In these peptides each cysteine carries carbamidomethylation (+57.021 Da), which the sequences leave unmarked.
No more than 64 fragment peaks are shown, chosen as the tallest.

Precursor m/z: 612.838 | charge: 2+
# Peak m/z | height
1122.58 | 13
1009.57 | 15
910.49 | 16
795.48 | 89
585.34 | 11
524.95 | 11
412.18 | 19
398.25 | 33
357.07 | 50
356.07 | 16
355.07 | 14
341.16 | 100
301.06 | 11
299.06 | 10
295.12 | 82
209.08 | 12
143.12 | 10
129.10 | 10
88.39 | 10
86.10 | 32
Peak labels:
- y5, 585.34
- y7, 795.48
- y7^2, 398.25
- y9, 1009.57
- b4-H2O, 412.18
- imm. L/I, 86.10
Proposed peptides:
* QSVDPLANKPR [0.90]
Formula: C52H89N17O17; Explained intensity: 35%; Cleavages seen: 3 of 10; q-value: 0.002; Order taken from the database: Q1-S2, V3-D4, P5-L6, A7-R11

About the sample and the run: Species of origin: Chlamydomonas reinhardtii. The digesting enzyme was trypsin. Measured on Orbitrap Fusion.